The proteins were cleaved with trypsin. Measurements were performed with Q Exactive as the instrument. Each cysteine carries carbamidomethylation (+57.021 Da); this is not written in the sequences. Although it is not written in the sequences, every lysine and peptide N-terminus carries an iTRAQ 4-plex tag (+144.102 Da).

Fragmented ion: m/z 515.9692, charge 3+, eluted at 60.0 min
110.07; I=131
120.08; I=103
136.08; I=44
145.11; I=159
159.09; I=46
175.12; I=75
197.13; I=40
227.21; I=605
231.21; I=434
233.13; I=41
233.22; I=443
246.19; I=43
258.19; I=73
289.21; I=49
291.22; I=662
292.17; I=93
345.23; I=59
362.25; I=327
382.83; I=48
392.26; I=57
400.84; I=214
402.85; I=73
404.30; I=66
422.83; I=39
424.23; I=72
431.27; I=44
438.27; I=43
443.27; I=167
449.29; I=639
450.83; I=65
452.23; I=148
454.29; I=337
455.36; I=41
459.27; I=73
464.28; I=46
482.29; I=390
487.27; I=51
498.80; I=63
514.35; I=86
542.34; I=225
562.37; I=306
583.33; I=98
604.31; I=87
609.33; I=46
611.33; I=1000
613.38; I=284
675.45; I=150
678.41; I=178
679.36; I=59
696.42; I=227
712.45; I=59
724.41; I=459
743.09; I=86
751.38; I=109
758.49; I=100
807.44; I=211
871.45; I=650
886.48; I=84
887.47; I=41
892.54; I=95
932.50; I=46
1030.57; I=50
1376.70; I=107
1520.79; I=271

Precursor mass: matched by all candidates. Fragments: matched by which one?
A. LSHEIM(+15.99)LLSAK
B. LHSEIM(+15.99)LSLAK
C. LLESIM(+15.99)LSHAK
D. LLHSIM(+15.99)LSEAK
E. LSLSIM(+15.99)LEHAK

A.

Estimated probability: 0.99
Fragment matches: {"291.22": "y1", "362.25": "y2", "449.29": "y3", "562.37": "y4", "675.45": "y5", "258.19": "b1", "345.23": "b2", "482.29": "b3", "611.33": "b4", "724.41": "b5", "871.45": "b6", "431.27": "y3-H2O", "758.49": "y6-CH4SO", "464.28": "b3-H2O", "454.29": "a3", "583.33": "a4", "696.42": "a5", "110.07": "immonium H", "145.11": "intact tag"}